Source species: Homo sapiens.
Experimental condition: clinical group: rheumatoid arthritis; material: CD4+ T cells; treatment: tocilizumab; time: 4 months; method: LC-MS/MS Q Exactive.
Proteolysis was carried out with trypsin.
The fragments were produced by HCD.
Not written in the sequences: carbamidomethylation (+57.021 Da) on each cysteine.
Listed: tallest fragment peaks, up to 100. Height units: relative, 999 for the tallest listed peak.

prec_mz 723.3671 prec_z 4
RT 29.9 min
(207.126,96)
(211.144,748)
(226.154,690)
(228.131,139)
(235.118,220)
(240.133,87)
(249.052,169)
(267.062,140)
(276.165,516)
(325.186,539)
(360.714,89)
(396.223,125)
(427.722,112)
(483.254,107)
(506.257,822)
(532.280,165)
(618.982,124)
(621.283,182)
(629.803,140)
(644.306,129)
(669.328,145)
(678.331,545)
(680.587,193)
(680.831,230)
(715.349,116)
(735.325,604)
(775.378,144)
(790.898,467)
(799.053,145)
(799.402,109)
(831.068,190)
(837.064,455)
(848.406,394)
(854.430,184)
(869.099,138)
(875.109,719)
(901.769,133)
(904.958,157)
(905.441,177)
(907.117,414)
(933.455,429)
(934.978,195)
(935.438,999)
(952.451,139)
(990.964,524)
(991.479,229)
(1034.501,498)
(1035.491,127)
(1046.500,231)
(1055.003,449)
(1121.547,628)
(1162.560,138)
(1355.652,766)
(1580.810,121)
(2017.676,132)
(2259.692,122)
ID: AVPLNASKQDGPMPKPHSVSLNDTETR with an M+1 precursor (strong)
Modified residues: none; Backbone bonds with an ion: 19 of 26; Observed mass: 2889.439 Da (M+1 peak); Residues the ladder does not order: A1-V2, P3-L4, S7-K8, P12-M13, P14-K15, T24-E25, T26-R27
Ions assigned: 211.144 is int(PL); 226.154 is int(PK); 228.131 is int(LN); 235.118 is int(PH); 276.165 is y2; 325.186 is int(PLN); 396.223 is int(PLNA); 483.254 is int(PLNAS); 506.257 is y4; 532.280 is b11-H2O 2+; 621.283 is y5; 629.803 is y11 2+; 669.328 is y12-H2O 2+; 678.331 is y12 2+; 680.587 is y25 4+; 735.325 is y6; 775.378 is y21 3+; 790.898 is y14 2+; 799.053 is y22 3+; 837.064 is y23 3+; 848.406 is y7; 904.958 is y16 2+; 907.117 is y25 3+; 933.455 is y17 2+; 935.438 is y8; 990.964 is y18 2+; 1034.501 is y9; 1046.500 is y19-NH3 2+; 1055.003 is y19 2+; 1121.547 is y10; 1162.560 is y21 2+; 1355.652 is y12; 1580.810 is y14